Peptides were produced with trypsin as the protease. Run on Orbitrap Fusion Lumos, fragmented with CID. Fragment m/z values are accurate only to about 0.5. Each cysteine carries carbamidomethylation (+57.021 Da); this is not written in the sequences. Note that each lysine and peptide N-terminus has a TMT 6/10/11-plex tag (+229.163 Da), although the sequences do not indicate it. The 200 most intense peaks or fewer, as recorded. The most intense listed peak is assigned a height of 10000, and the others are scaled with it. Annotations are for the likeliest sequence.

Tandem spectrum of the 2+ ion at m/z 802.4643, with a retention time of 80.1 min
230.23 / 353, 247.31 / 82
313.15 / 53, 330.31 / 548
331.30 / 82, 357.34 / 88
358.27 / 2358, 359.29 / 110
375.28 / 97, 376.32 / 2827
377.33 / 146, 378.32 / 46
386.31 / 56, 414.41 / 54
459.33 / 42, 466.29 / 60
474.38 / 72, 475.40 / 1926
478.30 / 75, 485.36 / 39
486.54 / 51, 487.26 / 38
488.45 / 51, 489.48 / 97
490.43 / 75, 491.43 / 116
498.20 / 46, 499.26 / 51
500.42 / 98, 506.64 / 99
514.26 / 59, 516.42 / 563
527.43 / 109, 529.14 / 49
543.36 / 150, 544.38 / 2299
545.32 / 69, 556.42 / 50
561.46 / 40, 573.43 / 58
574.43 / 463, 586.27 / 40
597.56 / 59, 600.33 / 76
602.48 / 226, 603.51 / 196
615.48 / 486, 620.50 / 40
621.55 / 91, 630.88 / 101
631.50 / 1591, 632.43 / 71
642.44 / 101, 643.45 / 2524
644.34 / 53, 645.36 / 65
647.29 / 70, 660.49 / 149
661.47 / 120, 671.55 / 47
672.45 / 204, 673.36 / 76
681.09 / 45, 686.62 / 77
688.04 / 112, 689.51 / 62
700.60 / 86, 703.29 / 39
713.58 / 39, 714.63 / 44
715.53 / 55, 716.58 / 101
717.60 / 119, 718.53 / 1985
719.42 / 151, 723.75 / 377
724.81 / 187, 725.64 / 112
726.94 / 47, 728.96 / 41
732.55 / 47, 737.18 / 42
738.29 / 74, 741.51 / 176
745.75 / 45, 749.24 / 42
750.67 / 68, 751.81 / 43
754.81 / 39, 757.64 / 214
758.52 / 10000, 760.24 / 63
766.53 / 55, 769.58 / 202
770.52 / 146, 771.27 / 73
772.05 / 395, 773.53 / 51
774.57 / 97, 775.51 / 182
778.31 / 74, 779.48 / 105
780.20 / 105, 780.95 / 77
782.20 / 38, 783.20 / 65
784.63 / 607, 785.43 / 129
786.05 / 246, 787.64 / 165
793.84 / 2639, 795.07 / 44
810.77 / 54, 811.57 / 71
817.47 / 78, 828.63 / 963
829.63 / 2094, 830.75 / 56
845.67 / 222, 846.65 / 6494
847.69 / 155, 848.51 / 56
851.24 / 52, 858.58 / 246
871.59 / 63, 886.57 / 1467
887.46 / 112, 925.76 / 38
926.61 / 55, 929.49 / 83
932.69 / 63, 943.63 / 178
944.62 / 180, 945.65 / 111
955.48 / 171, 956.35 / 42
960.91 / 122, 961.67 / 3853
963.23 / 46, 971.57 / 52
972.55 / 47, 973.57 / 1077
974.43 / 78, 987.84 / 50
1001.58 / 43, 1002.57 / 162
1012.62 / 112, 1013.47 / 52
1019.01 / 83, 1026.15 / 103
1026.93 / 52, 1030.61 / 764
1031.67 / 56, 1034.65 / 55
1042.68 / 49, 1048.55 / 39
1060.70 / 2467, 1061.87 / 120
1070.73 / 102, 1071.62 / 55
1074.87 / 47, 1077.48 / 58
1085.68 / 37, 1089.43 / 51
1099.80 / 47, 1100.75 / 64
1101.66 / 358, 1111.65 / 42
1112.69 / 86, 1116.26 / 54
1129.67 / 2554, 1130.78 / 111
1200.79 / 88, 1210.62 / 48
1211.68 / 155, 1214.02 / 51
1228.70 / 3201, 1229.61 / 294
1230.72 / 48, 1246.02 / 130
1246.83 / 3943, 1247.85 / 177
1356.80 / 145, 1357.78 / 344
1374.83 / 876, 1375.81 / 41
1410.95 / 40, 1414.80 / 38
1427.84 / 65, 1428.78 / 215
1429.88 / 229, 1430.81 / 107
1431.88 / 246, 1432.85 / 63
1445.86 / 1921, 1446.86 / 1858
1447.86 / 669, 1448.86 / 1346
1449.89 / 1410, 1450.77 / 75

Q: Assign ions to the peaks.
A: y1 +K 376.32 | y2 +V 475.40 | y3 +V 574.43 | y4 +G 631.50 | y5 +S 718.53 | y6 +Q 846.65 | y7 +D 961.67 | y8 +V 1060.70 | y9 +W 1246.83 | b1 +Q 358.27 | b2 +W 544.38 | b3 +V 643.45 | b4 +D 758.52 | b5 +Q 886.57 | b6 +S 973.57 | b7 +G 1030.61 | b8 +V 1129.67 | b9 +V 1228.70 | y6-H2O 828.63 | y6-NH3 829.63 | a1 330.31 | a2 516.42 | a3 615.48 | a5 858.58 | a8 1101.66 | prec-H2O²⁺ 793.84 | b1 M+1 359.29 | y1 M+1 377.33 | b2 M+1 545.32 | y4 M+1 632.43 | b3 M+1 644.34 | y5 M+1 719.42 | y6-NH3 M+1 830.75 | y6 M+1 847.69 | b5 M+1 887.46 | b6 M+1 974.43 | b7 M+1 1031.67 | y8 M+1 1061.87 | b8 M+1 1130.78 | b9 M+1 1229.61 | y9 M+1 1247.85

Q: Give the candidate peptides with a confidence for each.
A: QWVDQSGVVK
Confidence in the match: almost certain